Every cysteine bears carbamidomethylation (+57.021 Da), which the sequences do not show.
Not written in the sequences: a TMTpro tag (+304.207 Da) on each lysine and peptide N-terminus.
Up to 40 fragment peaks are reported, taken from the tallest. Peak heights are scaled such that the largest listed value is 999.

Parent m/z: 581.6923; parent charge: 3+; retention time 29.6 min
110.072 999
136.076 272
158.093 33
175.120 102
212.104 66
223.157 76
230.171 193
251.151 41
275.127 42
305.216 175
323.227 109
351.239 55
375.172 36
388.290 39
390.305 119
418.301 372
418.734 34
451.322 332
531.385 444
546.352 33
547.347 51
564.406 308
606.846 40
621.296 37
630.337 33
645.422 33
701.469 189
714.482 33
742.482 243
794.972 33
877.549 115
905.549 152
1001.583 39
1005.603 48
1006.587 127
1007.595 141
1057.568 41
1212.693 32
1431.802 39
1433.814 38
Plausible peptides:
* ILPNYHHLK | confident, 99%
Mods: only the fixed ones
Chemical formula: C70[13C]14H133N17[15N]4O18
Intensity explained: 78%
Bonds covered: 7 of 8
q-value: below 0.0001
Source protein: Dynactin subunit 6 (Dctn6, Q9WUB4)
Species: Mus musculus
Observed mass: 1742.055 Da
Matched peaks:
110.072 999 imm H
136.076 272 imm Y
158.093 33 n/a
175.120 102 n/a
212.104 66 internal PN
223.157 76 internal HL-CO
230.171 193 n/a
251.151 41 internal HL
275.127 42 internal HH
305.216 175 whole tag
323.227 109 n/a
351.239 55 y3++
375.172 36 n/a
388.290 39 n/a
390.305 119 a1+
418.301 372 b1+
418.734 34 n/a
451.322 332 y1+
531.385 444 b2+
546.352 33 n/a
547.347 51 n/a
564.406 308 y2+
606.846 40 y7++
621.296 37 n/a
630.337 33 n/a
645.422 33 n/a
701.469 189 y3+
714.482 33 a4+
742.482 243 b4+
794.972 33 n/a
877.549 115 a5+
905.549 152 b5+
1001.583 39 y5+
1005.603 48 n/a
1006.587 127 n/a
1007.595 141 n/a
1057.568 41 n/a
1212.693 32 y7+
1431.802 39 n/a
1433.814 38 n/a

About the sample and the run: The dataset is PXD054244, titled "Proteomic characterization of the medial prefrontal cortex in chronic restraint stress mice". The specimen is from Mus musculus. Experimental condition: material: medial prefrontal cortex. The digesting enzyme was trypsin. For these measurements the instrument was Orbitrap Fusion Lumos.